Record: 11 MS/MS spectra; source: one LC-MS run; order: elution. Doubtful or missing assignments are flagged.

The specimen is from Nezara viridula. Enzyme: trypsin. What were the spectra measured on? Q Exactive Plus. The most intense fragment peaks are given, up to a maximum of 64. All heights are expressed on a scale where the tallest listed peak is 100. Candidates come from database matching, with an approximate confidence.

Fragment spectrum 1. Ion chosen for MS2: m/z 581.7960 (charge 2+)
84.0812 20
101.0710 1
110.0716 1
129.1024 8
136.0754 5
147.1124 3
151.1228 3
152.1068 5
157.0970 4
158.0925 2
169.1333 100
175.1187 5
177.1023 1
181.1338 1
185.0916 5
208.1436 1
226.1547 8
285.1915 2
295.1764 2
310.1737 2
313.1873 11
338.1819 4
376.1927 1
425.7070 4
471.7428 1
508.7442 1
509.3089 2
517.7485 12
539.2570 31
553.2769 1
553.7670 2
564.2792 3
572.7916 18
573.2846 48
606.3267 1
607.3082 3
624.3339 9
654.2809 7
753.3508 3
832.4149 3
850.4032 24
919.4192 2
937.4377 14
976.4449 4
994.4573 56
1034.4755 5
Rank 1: none found

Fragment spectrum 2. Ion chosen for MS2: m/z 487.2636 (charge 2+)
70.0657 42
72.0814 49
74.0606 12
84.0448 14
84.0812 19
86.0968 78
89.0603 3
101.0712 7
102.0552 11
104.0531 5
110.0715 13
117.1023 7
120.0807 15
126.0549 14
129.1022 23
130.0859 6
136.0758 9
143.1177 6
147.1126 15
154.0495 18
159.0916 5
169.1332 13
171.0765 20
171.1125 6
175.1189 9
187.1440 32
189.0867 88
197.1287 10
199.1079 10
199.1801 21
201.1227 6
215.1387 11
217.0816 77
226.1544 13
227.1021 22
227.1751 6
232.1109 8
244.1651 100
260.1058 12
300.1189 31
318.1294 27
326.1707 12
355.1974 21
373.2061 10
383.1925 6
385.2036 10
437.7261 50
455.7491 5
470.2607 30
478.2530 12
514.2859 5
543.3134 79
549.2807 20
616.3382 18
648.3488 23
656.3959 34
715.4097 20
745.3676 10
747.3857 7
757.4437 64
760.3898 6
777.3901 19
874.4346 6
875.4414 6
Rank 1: SETIGLEPK
Confidence: fairly high, 90%
Next best: none close
Calculated mass: 972.5128 Da
Precursor mass error: -0.1 ppm
Explained intensity: 64%
Order taken from the database: S1-E2, G5-L6
Peak assignments: y1+ 147.1126, y2+ 244.1651, y3+ 373.2061, y5+ 543.3134, y6+ 656.3959, y7+ 757.4437, b2+ 217.0816, b3+ 318.1294, y1-H2O+ 129.1022, y1-NH3+ 130.0859, y2-H2O+ 226.1544, y3-H2O+ 355.1974, b3-H2O+ 300.1189, a2+ 189.0867, precursor-H2O++ 478.2530, IG-CO internal 143.1177, IG internal 171.1125, TI-CO internal 187.1440, TI-H2O internal 197.1287, EP-CO internal 199.1079, TI internal 215.1387, EP internal 227.1021, imm(P) 70.0657, imm(T) 74.0606, imm(E-H2O) 84.0448, imm(K-NH3) 84.0812, imm(L/I) 86.0968, imm(E) 102.0552

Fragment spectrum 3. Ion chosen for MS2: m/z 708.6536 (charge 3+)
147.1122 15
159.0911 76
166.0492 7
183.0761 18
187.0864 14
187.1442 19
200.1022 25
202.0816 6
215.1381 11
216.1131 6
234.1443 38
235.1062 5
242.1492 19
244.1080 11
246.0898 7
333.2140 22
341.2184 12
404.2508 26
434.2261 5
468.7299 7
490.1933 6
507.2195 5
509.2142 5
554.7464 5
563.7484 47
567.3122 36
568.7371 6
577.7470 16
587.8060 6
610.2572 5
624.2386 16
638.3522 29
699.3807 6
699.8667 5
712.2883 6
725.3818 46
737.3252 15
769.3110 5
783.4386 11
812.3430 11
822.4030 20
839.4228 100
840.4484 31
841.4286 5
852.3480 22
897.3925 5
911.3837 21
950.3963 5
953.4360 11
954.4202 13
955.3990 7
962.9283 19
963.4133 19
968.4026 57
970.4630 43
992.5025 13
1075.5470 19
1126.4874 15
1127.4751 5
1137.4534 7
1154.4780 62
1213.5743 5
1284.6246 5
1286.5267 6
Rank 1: no peptide assigned
Seems to contain ions of: AGLVYEHVLGETK (2+), giving y1+ 147.1122, b3+ 242.1492, b4+ 341.2184, y4+ 434.2261, y7+ 783.4386, y9+ 1075.5470

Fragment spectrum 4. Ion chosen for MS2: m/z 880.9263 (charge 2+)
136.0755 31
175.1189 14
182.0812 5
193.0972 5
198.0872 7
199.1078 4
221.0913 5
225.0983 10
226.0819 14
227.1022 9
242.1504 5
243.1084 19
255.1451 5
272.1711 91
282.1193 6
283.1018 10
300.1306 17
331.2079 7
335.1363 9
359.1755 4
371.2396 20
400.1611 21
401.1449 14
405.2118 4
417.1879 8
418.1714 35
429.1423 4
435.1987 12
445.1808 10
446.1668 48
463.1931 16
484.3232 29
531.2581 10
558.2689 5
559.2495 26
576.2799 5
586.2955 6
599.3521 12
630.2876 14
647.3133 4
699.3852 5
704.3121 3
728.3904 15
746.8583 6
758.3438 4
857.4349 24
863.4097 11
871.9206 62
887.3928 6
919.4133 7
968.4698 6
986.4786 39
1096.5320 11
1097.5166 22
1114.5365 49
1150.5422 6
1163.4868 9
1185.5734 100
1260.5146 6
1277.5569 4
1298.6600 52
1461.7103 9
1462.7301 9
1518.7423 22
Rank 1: unassigned

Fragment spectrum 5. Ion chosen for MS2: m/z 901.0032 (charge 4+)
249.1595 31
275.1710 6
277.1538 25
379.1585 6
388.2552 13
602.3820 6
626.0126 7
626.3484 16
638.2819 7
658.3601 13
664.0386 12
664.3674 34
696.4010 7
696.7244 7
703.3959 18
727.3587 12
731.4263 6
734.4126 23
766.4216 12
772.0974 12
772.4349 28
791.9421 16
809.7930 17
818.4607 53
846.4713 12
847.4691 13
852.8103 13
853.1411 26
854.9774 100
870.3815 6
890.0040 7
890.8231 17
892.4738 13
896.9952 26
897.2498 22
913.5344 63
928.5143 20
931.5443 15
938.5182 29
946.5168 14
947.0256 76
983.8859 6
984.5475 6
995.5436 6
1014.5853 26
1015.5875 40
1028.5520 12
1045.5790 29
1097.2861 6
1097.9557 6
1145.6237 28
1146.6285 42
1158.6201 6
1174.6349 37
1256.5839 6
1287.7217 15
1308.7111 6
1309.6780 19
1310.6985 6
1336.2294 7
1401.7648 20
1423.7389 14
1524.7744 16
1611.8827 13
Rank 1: unknown

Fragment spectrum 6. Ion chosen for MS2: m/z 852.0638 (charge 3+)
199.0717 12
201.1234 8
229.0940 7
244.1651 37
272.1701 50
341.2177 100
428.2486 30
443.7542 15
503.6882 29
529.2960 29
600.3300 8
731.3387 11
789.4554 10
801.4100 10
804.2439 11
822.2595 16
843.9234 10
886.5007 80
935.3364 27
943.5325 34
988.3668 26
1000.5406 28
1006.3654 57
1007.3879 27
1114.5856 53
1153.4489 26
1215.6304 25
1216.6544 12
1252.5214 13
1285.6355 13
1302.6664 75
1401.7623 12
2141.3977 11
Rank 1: unassigned

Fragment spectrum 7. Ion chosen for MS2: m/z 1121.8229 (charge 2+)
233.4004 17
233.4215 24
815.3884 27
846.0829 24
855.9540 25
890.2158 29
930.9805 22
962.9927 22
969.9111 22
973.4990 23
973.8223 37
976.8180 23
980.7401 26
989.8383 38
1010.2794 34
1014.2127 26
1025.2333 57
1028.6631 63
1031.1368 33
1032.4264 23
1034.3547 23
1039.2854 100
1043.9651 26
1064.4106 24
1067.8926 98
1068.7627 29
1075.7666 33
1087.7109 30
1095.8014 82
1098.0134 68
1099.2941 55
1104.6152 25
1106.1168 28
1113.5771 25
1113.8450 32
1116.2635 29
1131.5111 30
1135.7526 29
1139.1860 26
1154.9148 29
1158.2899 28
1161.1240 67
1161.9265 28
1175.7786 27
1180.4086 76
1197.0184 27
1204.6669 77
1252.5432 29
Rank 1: no reliable match

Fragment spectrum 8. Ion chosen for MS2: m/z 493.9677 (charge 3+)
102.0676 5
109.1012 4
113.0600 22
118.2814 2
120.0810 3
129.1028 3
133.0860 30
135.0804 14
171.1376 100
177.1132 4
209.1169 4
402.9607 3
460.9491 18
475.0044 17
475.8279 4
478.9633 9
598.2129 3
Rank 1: unknown

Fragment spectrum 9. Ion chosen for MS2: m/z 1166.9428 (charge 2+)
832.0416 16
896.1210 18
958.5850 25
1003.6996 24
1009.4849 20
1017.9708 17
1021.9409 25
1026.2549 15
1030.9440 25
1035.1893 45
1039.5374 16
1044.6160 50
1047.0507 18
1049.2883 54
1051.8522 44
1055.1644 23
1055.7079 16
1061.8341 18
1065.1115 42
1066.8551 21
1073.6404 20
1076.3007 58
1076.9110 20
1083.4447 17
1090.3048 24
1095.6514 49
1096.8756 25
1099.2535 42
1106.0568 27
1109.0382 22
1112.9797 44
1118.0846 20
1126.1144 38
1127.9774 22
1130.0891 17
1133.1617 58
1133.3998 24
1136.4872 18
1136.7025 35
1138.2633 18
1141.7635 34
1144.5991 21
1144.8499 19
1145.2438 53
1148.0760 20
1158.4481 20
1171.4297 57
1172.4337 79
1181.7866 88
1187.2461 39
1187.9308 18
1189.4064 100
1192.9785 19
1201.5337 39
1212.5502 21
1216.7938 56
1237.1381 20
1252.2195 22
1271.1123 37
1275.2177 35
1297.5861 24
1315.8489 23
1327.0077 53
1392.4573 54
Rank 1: no peptide assigned

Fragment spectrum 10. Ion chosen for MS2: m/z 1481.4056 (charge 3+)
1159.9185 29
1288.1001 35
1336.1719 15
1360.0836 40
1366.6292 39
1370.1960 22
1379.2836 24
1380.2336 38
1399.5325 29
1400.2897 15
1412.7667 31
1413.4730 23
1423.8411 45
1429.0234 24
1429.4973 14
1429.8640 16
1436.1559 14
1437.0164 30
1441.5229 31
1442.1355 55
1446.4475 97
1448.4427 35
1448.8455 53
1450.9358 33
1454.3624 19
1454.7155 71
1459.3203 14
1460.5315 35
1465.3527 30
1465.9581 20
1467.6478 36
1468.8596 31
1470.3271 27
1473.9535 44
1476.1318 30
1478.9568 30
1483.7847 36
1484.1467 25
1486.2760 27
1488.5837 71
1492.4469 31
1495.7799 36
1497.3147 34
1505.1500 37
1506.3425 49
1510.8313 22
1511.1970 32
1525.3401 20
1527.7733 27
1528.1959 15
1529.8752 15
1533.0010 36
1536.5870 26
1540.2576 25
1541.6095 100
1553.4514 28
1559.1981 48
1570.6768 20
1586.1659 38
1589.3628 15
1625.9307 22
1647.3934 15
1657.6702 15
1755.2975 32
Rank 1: no reliable match

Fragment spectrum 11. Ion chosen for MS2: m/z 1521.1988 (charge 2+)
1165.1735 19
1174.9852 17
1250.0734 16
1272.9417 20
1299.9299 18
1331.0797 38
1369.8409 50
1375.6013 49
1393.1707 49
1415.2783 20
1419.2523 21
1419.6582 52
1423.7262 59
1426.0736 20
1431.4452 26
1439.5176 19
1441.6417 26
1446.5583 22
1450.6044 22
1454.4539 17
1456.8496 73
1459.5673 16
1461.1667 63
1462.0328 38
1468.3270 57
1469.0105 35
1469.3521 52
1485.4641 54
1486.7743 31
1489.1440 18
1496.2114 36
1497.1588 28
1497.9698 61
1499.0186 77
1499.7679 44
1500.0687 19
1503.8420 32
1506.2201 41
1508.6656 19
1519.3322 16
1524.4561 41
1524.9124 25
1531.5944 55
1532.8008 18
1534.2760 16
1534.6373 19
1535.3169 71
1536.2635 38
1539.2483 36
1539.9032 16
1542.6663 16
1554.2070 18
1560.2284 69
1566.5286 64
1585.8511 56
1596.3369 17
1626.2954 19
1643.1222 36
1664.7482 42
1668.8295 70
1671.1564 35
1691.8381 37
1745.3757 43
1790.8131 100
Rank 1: unknown